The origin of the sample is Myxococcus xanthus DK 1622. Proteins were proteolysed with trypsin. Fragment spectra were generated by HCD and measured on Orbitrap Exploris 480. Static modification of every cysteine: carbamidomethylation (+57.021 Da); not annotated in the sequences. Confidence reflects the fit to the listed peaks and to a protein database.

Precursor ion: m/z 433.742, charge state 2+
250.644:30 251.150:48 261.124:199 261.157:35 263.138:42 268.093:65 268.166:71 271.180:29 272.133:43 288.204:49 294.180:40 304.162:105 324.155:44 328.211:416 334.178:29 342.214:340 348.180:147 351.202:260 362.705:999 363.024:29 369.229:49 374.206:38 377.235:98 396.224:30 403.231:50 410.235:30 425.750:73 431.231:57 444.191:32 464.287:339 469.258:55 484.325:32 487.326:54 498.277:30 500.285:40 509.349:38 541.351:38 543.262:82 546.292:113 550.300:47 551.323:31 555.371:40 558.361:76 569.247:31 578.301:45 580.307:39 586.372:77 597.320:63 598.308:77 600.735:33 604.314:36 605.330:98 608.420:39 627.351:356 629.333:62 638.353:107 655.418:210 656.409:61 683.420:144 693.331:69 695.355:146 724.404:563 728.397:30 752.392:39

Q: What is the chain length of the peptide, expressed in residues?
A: A total of 8 residues.

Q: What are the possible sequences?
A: {"AAPYIGFK": "99%"}

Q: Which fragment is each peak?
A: 294.180 y_2, 351.202 y_3, 464.287 y_4, 627.351 y_5, 724.404 y_6, 362.705 y_6^2, 334.178 y_3-NH3, 498.277 b_5-H2O, 374.206 int PYI, 431.231 int PYIG, 578.301 int PYIGF

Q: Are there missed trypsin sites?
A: Zero missed sites.

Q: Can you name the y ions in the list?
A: y2, y3, y4, y5 and y6.